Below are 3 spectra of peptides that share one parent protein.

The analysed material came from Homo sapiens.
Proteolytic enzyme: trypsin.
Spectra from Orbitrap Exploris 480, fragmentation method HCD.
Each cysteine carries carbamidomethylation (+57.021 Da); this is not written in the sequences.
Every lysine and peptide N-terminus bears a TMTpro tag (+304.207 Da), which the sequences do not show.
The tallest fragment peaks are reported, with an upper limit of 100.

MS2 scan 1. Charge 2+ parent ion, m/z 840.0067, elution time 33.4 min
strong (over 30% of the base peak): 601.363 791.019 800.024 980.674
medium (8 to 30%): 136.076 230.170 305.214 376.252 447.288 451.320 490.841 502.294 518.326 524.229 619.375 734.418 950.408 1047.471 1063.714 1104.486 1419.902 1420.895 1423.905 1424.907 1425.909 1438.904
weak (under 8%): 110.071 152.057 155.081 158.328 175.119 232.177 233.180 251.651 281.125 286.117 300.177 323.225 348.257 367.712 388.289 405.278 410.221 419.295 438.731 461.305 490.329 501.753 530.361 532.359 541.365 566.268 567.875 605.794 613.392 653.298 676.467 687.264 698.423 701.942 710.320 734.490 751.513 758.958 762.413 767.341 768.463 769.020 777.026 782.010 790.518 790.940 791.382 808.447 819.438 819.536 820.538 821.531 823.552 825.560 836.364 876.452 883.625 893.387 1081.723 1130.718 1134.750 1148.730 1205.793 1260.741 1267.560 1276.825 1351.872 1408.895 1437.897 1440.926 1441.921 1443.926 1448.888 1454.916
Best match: AAAT(+79.97)PKK 0.99
Ions assigned: y1 at 451.32; y2 at 883.63; y3 at 980.67; b1 at 376.25; b2 at 447.29; b3 at 518.33; y4-H3PO4 at 1063.71; y4-H3PO4^2 at 532.36; y5-H3PO4 at 1134.75; y5-H3PO4^2 at 567.88; y6-H3PO4 at 1205.79; b4-H3PO4 at 601.36; b5-H3PO4 at 698.42; b6-H3PO4 at 1130.72; a1 at 348.26; a2 at 419.30; a3 at 490.33; precursor-H3PO4^2 at 791.02; whole tag at 305.21

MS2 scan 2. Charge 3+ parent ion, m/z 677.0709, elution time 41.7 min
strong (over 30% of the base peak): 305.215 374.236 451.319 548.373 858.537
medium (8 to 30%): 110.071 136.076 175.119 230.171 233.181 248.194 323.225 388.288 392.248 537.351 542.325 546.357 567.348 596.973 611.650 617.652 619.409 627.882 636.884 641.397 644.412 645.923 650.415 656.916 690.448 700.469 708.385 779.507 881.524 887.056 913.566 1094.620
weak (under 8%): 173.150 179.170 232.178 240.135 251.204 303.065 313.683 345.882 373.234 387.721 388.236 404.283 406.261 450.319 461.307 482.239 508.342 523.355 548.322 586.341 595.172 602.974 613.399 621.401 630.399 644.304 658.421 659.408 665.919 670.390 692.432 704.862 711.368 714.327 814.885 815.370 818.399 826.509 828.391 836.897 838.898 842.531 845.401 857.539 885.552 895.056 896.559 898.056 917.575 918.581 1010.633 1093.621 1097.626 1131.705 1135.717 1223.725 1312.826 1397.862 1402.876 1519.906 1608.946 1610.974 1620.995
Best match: S(+79.97)PAVKPAAAPK 0.99
Ions assigned: y1 at 451.32; y2 at 548.37; y3 at 619.41; y4 at 690.45; y6 at 858.54; y7^2 at 645.92; y10^2 at 779.51; b5^2 at 586.34; b7^2 at 670.39; b3-H3PO4 at 542.33; b4-H3PO4 at 641.40; b5-H3PO4^2 at 537.35; b7-H3PO4^2 at 621.40; b8-H3PO4 at 1312.83; b8-H3PO4^2 at 656.92; b9-H3PO4^2 at 692.43; precursor-H3PO4^3 at 644.41; PAA internal at 240.14; PAVK internal at 700.47; whole tag at 305.22

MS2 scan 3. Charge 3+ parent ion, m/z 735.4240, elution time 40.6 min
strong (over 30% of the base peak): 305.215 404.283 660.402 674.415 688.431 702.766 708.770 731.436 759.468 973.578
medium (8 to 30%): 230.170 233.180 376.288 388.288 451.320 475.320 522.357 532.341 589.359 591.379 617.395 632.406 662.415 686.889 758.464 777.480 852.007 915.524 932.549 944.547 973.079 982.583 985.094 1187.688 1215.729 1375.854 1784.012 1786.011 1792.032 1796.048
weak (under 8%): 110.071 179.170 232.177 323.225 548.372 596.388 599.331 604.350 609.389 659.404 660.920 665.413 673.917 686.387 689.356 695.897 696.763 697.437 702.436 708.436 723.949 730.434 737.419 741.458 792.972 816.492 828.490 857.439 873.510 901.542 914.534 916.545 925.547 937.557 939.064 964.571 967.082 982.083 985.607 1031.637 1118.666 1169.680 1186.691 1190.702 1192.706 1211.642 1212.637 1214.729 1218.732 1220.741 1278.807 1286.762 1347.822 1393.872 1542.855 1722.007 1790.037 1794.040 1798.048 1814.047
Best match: VAGGAAPSKPAS(+79.97)AK 0.99
Ions assigned: y1 at 451.32; y2 at 522.36; y3 at 689.36; y5 at 857.44; y8^2 at 737.42; b1 at 404.28; b2 at 475.32; b3 at 532.34; b4 at 589.36; b5 at 660.40; b6 at 731.44; b7 at 828.49; b8 at 915.52; b9 at 1347.82; b9^2 at 674.42; b11^2 at 758.46; y3-H3PO4 at 591.38; y4-H3PO4 at 662.42; y5-H3PO4 at 759.47; y6-H3PO4^2 at 596.39; y7-H3PO4 at 1278.81; y8-H3PO4 at 1375.85; y8-H3PO4^2 at 688.43; y9-H3PO4^2 at 723.95; y12-H3PO4^2 at 816.49; y13-H3PO4^2 at 852.01; b9-H2O^2 at 665.41; b12-H3PO4^2 at 792.97; a1 at 376.29; a5 at 632.41; precursor-H3PO4^3 at 702.77; PSK internal at 617.40; whole tag at 305.22

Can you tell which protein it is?
Nucleolar and coiled-body phosphoprotein 1 (NOLC1, Q14978).

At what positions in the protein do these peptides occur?
AAATPKK (235-241), SPAVKPAAAPK (397-407), VAGGAAPSKPASAK (497-510).

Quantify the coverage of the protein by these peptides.
The covered part amounts to 32 of 699 residues (5%).